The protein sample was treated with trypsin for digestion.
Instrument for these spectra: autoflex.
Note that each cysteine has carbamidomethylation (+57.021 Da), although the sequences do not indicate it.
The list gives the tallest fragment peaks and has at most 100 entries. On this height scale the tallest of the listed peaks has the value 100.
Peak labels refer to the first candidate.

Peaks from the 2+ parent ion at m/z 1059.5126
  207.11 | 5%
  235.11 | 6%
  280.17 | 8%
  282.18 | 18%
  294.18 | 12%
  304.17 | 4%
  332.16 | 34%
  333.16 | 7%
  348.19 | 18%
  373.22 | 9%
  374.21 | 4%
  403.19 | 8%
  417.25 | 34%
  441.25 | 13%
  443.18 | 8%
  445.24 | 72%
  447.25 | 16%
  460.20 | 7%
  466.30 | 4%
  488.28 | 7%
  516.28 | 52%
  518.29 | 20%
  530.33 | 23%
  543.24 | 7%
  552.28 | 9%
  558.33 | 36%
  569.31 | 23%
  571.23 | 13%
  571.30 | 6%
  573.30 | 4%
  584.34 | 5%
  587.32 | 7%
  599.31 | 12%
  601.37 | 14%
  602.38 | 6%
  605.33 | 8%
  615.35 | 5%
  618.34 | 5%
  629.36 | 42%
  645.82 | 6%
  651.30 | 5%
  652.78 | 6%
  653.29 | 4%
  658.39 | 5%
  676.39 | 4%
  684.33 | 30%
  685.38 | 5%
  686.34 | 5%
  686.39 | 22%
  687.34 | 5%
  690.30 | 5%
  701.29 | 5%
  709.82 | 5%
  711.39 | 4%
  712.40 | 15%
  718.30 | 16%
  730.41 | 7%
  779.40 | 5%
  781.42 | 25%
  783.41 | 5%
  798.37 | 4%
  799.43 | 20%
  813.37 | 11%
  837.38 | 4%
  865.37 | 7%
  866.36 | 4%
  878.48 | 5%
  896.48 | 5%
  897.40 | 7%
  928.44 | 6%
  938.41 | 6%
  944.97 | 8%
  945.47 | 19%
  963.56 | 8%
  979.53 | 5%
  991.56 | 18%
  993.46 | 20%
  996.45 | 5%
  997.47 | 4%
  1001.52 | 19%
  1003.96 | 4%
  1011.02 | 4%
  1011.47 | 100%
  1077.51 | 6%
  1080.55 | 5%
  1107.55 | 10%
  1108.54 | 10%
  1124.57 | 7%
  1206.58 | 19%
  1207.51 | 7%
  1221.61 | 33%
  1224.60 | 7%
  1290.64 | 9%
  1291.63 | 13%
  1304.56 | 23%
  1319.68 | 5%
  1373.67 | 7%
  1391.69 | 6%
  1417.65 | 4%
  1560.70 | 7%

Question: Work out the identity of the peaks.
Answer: y2 294.18, y3 441.25, y4 569.31, y5 684.33, y6 813.37, y8 1011.47, y9 1124.57, y10 1221.61, y13 1560.70, b3 282.18, b4 445.24, b5 558.33, b6 629.36, b7 730.41, b8 897.40, b10 1107.55, y4-17 552.28, y8-18 993.46, y11-98 1290.64, y11-98^2 645.82, y12-98 1391.69, b7-18 712.40, b8-98 799.43, b9-98 896.48, a4 417.25, a5 530.33, a6 601.37, AY-28 internal 207.11, AY internal 235.11, PAY internal 332.16, AYL internal 348.19, PTED internal 443.18, PAYLA internal 516.28, PTEDQ internal 571.23, PTEDQF internal 718.30, y11-98 13C 1291.63

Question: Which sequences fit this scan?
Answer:
#1 LPAYLATS(+79.97)PIPTEDQFFK 0.98

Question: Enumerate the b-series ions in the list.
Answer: b3, b4, b5, b6, b7, b8 and b10.